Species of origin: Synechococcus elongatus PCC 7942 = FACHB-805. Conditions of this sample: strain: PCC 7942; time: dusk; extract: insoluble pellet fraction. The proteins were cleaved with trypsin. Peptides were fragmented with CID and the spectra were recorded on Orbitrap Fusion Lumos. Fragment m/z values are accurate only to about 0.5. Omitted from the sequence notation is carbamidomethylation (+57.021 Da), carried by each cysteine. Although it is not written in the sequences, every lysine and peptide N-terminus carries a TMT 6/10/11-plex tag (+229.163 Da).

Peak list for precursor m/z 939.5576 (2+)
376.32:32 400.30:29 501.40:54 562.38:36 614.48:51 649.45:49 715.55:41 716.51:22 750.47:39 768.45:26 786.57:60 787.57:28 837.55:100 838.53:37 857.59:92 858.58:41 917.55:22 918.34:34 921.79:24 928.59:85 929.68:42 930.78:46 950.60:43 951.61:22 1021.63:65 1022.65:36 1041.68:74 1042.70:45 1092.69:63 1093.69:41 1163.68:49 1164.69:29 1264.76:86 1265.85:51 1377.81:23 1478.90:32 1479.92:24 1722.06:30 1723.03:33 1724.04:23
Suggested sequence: GITITAAAISTSWK
Est. probability: 99%
Molecular formula: C80[13C]8H146N18[15N]2O24; Theoretical neutral mass: 1877.1028 Da; Intensity explained: 91%; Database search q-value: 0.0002; Protein: Elongation factor G (fusA, Q31PV4)
Fragment assignments: 376.32 = y1 | 562.38 = y2 | 649.45 = y3 | 750.47 = y4 | 837.55 = y5 | 950.60 = y6 | 1021.63 = y7 | 1092.69 = y8 | 1163.68 = y9 | 1264.76 = y10 | 1377.81 = y11 | 1478.90 = y12 | 400.30 = b2 | 501.40 = b3 | 614.48 = b4 | 715.55 = b5 | 786.57 = b6 | 857.59 = b7 | 928.59 = b8 | 1041.68 = b9 | 768.45 = b6-H2O | 930.78 = prec-H2O^2+ | 716.51 = b5 isotope | 787.57 = b6 isotope | 838.53 = y5 isotope | 858.58 = b7 isotope | 929.68 = b8 isotope | 951.61 = y6 isotope | 1022.65 = y7 isotope | 1042.70 = b9 isotope | 1093.69 = y8 isotope | 1164.69 = y9 isotope | 1265.85 = y10 isotope | 1479.92 = y12 isotope